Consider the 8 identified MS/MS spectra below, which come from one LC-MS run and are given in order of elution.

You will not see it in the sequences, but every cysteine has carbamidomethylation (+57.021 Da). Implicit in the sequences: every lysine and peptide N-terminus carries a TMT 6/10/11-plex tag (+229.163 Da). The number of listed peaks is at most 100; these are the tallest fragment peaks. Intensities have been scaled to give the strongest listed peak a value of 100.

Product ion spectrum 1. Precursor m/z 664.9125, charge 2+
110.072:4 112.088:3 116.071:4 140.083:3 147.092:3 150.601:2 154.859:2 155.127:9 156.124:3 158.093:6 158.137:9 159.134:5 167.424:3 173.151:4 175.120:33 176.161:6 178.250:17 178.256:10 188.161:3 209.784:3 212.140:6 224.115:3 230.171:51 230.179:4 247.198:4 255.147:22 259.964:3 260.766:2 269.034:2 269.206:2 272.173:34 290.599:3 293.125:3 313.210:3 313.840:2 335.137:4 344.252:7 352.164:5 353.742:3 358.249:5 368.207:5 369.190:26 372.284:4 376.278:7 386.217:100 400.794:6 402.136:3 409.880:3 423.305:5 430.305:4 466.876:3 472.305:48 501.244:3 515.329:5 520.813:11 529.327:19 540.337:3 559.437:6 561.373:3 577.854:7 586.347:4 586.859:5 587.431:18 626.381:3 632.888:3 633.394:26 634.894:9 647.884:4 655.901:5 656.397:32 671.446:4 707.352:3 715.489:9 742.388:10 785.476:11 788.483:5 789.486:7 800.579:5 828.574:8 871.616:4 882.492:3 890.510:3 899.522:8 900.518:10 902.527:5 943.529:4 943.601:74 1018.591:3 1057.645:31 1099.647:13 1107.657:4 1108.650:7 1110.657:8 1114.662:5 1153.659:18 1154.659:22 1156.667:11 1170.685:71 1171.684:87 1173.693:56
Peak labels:
| m/z | ion |
|---|---|
| 175.120 | y1 |
| 272.173 | y2 |
| 386.217 | y3 |
| 501.244 | y4 |
| 742.388 | y6 |
| 587.431 | b1 |
| 715.489 | b2 |
| 828.574 | b3 |
| 943.601 | b4 |
| 472.305 | b4^2 |
| 1057.645 | b5 |
| 529.327 | b5^2 |
| 577.854 | b6^2 |
| 158.093 | y1-NH3 |
| 255.147 | y2-NH3 |
| 368.207 | y3-H2O |
| 369.190 | y3-NH3 |
| 520.813 | b5-NH3^2 |
| 559.437 | a1 |
| 800.579 | a3 |
| 655.901 | precursor-H2O^2 |
| 656.397 | precursor-NH3^2 |
| 112.088 | imm R-NH3 |
| 230.171 | intact tag |
Match: KQLDNPR
P(correct): 0.99
Mods: only the fixed ones; Calculated mass: 1327.7978 Da; Backbone bonds with an ion: 6 of 6; Source protein: Aconitate hydratase domain protein (Dhaf_1133, B8FZW9)

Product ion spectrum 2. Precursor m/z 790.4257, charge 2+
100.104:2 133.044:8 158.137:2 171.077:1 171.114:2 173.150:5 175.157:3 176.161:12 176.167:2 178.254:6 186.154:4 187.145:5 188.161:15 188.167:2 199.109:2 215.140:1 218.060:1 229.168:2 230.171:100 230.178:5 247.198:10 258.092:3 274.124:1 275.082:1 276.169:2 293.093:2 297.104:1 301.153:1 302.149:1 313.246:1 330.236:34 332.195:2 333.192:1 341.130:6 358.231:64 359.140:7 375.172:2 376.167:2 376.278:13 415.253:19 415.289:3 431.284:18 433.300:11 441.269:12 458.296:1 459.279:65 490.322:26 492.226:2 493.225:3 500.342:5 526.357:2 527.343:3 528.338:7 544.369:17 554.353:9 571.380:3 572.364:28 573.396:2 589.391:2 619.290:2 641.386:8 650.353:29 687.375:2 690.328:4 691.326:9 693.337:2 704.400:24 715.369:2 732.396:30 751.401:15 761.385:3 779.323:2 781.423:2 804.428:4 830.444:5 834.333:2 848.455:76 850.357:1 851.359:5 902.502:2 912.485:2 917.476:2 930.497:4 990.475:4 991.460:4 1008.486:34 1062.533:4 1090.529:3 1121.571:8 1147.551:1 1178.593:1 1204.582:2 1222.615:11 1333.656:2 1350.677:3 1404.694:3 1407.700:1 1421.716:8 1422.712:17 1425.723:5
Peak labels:
| m/z | ion |
|---|---|
| 376.278 | y1 |
| 433.300 | y2 |
| 490.322 | y3 |
| 650.353 | y4 |
| 751.401 | y5 |
| 848.455 | y6 |
| 1008.486 | y7 |
| 1121.571 | y8 |
| 1222.615 | y9 |
| 358.231 | b1 |
| 459.279 | b2 |
| 572.364 | b3 |
| 732.396 | b4 |
| 930.497 | b6 |
| 1090.529 | b7 |
| 1147.551 | b8 |
| 1204.582 | b9 |
| 415.289 | y2-H2O |
| 830.444 | y6-H2O |
| 990.475 | y7-H2O |
| 991.460 | y7-NH3 |
| 441.269 | b2-H2O |
| 554.353 | b3-H2O |
| 715.369 | b4-NH3 |
| 912.485 | b6-H2O |
| 330.236 | a1 |
| 431.284 | a2 |
| 544.369 | a3 |
| 704.400 | a4 |
| 902.502 | a6 |
| 1062.533 | a7 |
| 781.423 | precursor-H2O^2 |
| 171.114 | int PT-CO |
| 187.145 | int TI-CO |
| 199.109 | int PT |
| 215.140 | int TI |
| 218.060 | int CG |
| 258.092 | int CP |
| 274.124 | int IC |
| 275.082 | int CGG |
| 341.130 | int CPT-H2O |
| 359.140 | int CPT |
| 375.172 | int TIC |
| 133.044 | imm C(cam) |
| 230.171 | intact tag |
Match: QTICPTCGGK
P(correct): 0.99
Mods: only the fixed ones; Calculated mass: 1578.8264 Da; Backbone bonds with an ion: 9 of 9; Source protein: Leucine--tRNA ligase (leuS, B8FUR3)

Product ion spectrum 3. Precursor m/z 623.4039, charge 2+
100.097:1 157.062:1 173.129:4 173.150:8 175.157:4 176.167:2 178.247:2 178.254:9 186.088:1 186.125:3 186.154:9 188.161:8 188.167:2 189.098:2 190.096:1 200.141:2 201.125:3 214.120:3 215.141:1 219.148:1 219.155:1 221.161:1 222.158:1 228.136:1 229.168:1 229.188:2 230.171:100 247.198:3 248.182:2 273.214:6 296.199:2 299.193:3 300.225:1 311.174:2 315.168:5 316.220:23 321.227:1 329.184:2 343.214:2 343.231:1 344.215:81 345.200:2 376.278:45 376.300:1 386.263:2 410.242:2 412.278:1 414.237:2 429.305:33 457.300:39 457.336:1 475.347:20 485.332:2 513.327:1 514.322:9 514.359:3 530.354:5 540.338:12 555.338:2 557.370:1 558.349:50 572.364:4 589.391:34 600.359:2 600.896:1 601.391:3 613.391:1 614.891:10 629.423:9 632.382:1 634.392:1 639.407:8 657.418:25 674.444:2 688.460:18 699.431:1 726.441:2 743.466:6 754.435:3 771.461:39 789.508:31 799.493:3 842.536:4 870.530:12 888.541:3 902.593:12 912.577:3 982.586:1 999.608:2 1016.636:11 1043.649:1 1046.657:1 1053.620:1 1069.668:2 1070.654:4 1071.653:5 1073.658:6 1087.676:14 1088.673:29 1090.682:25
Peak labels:
| m/z | ion |
|---|---|
| 376.278 | y1 |
| 475.347 | y2 |
| 589.391 | y3 |
| 688.460 | y4 |
| 789.508 | y5 |
| 902.593 | y6 |
| 344.215 | b1 |
| 457.300 | b2 |
| 558.349 | b3 |
| 657.418 | b4 |
| 771.461 | b5 |
| 870.530 | b6 |
| 457.336 | y2-H2O |
| 572.364 | y3-NH3 |
| 540.338 | b3-H2O |
| 639.407 | b4-H2O |
| 754.435 | b5-NH3 |
| 316.220 | a1 |
| 429.305 | a2 |
| 530.354 | a3 |
| 629.423 | a4 |
| 743.466 | a5 |
| 842.536 | a6 |
| 614.891 | precursor-NH3^2 |
| 173.129 | int TV-CO |
| 186.125 | int VN-CO |
| 201.125 | int TV |
| 214.120 | int VN |
| 215.141 | int IT |
| 315.168 | int TVN |
| 414.237 | int TVNV |
| 230.171 | intact tag |
Match: NITVNVK
P(correct): 0.99
Mods: only the fixed ones; Calculated mass: 1244.7858 Da; Backbone bonds with an ion: 6 of 6; Source protein: Ig domain protein (Dhaf_4481, B8FWI4)

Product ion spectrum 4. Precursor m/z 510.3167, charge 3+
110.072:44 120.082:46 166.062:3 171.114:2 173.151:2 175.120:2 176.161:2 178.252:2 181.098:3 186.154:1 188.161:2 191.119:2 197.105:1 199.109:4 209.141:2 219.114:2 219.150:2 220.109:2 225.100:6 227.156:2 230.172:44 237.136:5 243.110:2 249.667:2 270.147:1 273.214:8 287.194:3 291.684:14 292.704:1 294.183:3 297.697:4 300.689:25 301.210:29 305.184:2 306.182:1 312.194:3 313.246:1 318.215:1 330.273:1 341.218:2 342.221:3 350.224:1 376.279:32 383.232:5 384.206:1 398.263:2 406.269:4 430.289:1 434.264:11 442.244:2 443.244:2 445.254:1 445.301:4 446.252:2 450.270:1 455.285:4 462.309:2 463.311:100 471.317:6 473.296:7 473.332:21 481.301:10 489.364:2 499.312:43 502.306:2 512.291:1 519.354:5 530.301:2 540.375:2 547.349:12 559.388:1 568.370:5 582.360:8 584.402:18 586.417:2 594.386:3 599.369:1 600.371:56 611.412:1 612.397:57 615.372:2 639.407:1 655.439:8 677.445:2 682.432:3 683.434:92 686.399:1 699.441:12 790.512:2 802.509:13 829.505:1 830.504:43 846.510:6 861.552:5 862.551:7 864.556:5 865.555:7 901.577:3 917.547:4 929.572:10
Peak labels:
| m/z | ion |
|---|---|
| 376.279 | y1 |
| 463.311 | y2 |
| 600.371 | y3 |
| 300.689 | y3^2 |
| 699.441 | y4 |
| 350.224 | y4^2 |
| 846.510 | y5 |
| 917.547 | y6 |
| 301.210 | b1 |
| 398.263 | b2 |
| 499.312 | b3 |
| 612.397 | b4 |
| 683.434 | b5 |
| 830.504 | b6 |
| 929.572 | b7 |
| 445.301 | y2-H2O |
| 582.360 | y3-H2O |
| 291.684 | y3-H2O^2 |
| 341.218 | y4-H2O^2 |
| 450.270 | y6-H2O^2 |
| 481.301 | b3-H2O |
| 594.386 | b4-H2O |
| 273.214 | a1 |
| 471.317 | a3 |
| 584.402 | a4 |
| 655.439 | a5 |
| 802.509 | a6 |
| 901.577 | a7 |
| 171.114 | int PT-CO |
| 181.098 | int PT-H2O |
| 191.119 | int AF-CO |
| 197.105 | int HS-CO |
| 199.109 | int PT |
| 209.141 | int VH-CO |
| 219.114 | int AF |
| 225.100 | int HS |
| 237.136 | int VH |
| 294.183 | int PTI-H2O |
| 312.194 | int PTI |
| 383.232 | int PTIA |
| 384.206 | int FVH |
| 530.301 | int PTIAF |
| 110.072 | imm H |
| 120.082 | imm F |
| 230.172 | intact tag |
Match: APTIAFVHSK
P(correct): 0.99
Mods: only the fixed ones; Calculated mass: 1527.9179 Da; Backbone bonds with an ion: 9 of 9; Source protein: Prokaryotic membrane lipoprotein lipid attachment site profile (Dhaf_0273, B8G0S2)

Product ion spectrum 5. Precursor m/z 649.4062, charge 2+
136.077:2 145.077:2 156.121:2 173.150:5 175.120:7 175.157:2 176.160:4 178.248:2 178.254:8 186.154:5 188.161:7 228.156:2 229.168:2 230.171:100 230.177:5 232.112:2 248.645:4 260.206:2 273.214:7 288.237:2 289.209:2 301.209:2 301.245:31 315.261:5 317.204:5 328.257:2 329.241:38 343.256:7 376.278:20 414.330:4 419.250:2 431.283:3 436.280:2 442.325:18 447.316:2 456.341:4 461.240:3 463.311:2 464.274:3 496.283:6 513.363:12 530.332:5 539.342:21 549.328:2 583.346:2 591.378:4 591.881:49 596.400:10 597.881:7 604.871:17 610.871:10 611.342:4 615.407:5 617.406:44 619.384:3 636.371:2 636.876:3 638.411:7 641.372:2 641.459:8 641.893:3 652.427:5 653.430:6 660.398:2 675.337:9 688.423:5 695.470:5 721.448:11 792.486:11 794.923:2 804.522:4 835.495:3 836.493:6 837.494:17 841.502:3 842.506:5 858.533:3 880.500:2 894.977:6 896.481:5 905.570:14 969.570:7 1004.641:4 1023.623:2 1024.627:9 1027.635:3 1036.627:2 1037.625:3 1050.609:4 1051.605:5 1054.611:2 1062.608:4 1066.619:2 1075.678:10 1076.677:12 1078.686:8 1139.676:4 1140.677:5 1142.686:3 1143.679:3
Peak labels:
| m/z | ion |
|---|---|
| 376.278 | y1 |
| 539.342 | y2 |
| 638.411 | y3 |
| 969.570 | y6 |
| 329.241 | b1 |
| 442.325 | b2 |
| 513.363 | b3 |
| 660.398 | b4 |
| 721.448 | y4-CH4SO |
| 792.486 | y5-CH4SO |
| 905.570 | y6-CH4SO |
| 596.400 | b4-CH4SO |
| 695.470 | b5-CH4SO |
| 858.533 | b6-CH4SO |
| 301.245 | a1 |
| 414.330 | a2 |
| 617.406 | precursor-CH4SO^2 |
| 136.077 | imm Y |
| 230.171 | intact tag |
Match: VLAM[Oxidation]VYK
P(correct): 0.99
Mods: oxidation on M4; Calculated mass: 1296.7881 Da; Backbone bonds with an ion: 6 of 6; Source protein: DNA mismatch repair protein MutS domain protein (Dhaf_3595, B8FQS5)

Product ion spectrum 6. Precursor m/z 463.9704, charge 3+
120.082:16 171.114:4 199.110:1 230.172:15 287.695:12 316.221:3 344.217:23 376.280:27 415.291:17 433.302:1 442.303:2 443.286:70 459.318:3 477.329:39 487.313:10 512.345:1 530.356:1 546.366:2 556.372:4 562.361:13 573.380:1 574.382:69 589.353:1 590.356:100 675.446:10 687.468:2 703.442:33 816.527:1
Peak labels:
| m/z | ion |
|---|---|
| 376.280 | y1 |
| 477.329 | y2 |
| 574.382 | y3 |
| 287.695 | y3^2 |
| 687.468 | y4 |
| 344.217 | b1 |
| 443.286 | b2 |
| 590.356 | b3 |
| 703.442 | b4 |
| 816.527 | b5 |
| 459.318 | y2-H2O |
| 556.372 | y3-H2O |
| 316.221 | a1 |
| 415.291 | a2 |
| 562.361 | a3 |
| 675.446 | a4 |
| 171.114 | int PT-CO |
| 199.110 | int PT |
| 120.082 | imm F |
| 230.172 | intact tag |
Match: NVFIIPTK
P(correct): 0.99
Mods: only the fixed ones; Calculated mass: 1388.8797 Da; Backbone bonds with an ion: 7 of 7; Source protein: Dak phosphatase (Dhaf_3837, B8FS65)

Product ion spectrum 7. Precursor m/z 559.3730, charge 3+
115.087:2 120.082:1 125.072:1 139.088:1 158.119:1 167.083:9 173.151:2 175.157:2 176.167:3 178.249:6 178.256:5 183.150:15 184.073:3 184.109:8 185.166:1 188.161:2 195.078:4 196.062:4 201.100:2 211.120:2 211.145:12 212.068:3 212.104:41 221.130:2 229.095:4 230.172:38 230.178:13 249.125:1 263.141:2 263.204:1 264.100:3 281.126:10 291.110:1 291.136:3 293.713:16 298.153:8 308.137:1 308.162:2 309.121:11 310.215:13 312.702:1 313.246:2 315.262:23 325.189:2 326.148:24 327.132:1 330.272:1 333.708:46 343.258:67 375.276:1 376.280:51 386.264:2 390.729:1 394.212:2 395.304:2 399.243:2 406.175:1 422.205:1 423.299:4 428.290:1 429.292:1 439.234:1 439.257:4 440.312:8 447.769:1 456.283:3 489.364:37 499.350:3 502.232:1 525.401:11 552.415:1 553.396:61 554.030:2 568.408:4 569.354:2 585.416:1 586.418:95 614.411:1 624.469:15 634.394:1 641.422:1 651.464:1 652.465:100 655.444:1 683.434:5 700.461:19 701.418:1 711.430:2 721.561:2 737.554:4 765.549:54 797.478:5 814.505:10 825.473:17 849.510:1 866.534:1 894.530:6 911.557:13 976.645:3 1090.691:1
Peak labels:
| m/z | ion |
|---|---|
| 376.280 | y1 |
| 489.364 | y2 |
| 586.418 | y3 |
| 293.713 | y3^2 |
| 700.461 | y4 |
| 814.505 | y5 |
| 911.557 | y6 |
| 456.283 | y6^2 |
| 343.258 | b1 |
| 440.312 | b2 |
| 553.396 | b3 |
| 652.465 | b4 |
| 765.549 | b5 |
| 976.645 | b7 |
| 1090.691 | b8 |
| 568.408 | y3-H2O |
| 683.434 | y4-NH3 |
| 797.478 | y5-NH3 |
| 399.243 | y5-NH3^2 |
| 894.530 | y6-NH3 |
| 447.769 | y6-NH3^2 |
| 315.262 | a1 |
| 525.401 | a3 |
| 624.469 | a4 |
| 737.554 | a5 |
| 183.150 | int PI-CO |
| 184.109 | int PN-CO |
| 201.100 | int NN-CO |
| 211.145 | int PI |
| 212.104 | int PN |
| 229.095 | int NN |
| 310.215 | int PIV |
| 325.189 | int LPN |
| 326.148 | int PNN |
| 423.299 | int PIVL |
| 439.234 | int LPNN |
| 634.394 | int PIVLPN |
| 230.172 | intact tag |
Match: IPIVLPNNPLK
P(correct): 0.99
Mods: only the fixed ones; Calculated mass: 1675.0802 Da; Backbone bonds with an ion: 10 of 10; Source protein: Beta-lactamase domain protein (Dhaf_4704, B8FXU8)

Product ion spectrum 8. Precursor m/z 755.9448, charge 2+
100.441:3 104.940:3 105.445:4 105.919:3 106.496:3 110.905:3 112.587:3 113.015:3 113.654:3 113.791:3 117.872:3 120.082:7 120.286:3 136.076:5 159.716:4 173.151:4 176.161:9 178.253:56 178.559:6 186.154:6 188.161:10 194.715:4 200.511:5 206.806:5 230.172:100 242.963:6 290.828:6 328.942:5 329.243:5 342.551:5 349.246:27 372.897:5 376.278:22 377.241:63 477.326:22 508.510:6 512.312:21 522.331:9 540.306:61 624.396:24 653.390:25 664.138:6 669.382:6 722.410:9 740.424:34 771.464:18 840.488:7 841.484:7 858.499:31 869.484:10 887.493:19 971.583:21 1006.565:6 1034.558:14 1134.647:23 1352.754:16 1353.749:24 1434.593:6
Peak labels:
| m/z | ion |
|---|---|
| 376.278 | y1 |
| 477.326 | y2 |
| 624.396 | y3 |
| 771.464 | y4 |
| 858.499 | y5 |
| 971.583 | y6 |
| 1134.647 | y7 |
| 377.241 | b1 |
| 540.306 | b2 |
| 653.390 | b3 |
| 740.424 | b4 |
| 887.493 | b5 |
| 1034.558 | b6 |
| 840.488 | y5-H2O |
| 722.410 | b4-H2O |
| 869.484 | b5-H2O |
| 349.246 | a1 |
| 512.312 | a2 |
| 1006.565 | a6 |
| 120.082 | imm F |
| 136.076 | imm Y |
| 230.172 | intact tag |
| 841.484 | y5-H2O 13C |
Match: FYISFFTK
P(correct): 0.99
Mods: only the fixed ones; Calculated mass: 1509.8637 Da; Backbone bonds with an ion: 7 of 7; Source protein: Ni/Fe-hydrogenase, b-type cytochrome subunit (Dhaf_2741, B8FWF5)

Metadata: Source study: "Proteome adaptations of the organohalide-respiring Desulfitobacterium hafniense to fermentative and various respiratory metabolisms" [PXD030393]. Organism(s): Desulfitobacterium hafniense DCB-2. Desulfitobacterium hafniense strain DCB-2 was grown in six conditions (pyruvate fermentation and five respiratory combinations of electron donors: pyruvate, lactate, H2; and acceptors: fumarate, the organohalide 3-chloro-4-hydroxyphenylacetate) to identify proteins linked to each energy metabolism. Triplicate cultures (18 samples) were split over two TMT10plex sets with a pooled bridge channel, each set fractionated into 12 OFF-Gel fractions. Experimental condition: strain: DCB-2; material: cells; extract: OFF-Gel peptide fraction; fraction: 12. enzyme=trypsin. Fragment spectra were generated by HCD and measured on Orbitrap Fusion Lumos.